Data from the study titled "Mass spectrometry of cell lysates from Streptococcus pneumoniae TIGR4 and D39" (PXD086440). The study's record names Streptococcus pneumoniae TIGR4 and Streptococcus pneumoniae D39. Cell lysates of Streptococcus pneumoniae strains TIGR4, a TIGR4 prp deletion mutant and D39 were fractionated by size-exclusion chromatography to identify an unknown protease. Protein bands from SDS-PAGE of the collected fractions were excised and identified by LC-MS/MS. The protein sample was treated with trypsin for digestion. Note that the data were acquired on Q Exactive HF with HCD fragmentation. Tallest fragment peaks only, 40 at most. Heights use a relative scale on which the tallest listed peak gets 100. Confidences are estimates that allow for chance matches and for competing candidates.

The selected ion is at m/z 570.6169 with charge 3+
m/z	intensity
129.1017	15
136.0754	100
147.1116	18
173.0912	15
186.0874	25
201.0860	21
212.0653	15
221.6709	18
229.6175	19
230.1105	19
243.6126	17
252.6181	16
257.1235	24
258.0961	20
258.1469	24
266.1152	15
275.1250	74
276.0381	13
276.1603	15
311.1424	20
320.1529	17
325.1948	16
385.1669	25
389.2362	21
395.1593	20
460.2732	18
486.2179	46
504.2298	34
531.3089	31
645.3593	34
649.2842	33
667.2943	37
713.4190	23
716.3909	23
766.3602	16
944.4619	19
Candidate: HHQTYVNNANAALEK
Assignment confidence: very high, 99%
Runners-up: none close
Calculated monoisotopic mass: 1708.8281 Da | Precursor error: +0.4 ppm | Matched intensity: 75% | Cleavages seen: 11 of 14 | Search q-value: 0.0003 | From protein: Superoxide dismutase [Mn] (sodA, P0A4J6) | Location: 31-45 | Order not fixed by the main ion series: Q3-T4
Annotated peaks: y1-H2O = 129.1017, Y immonium = 136.0754, y1 = 147.1116, internal NA = 186.0874, internal QT = 230.1105, b4-H2O^2 = 243.6126, b4^2 = 252.6181, internal ANA = 257.1235, y2-H2O = 258.1469, b2 = 275.1250, y2 = 276.1603, b3-H2O = 385.1669, y3 = 389.2362, y4 = 460.2732, b4-H2O = 486.2179, b4 = 504.2298, y5 = 531.3089, y6 = 645.3593, b5-H2O = 649.2842, b5 = 667.2943, y7 = 716.3909, b6 = 766.3602, y9 = 944.4619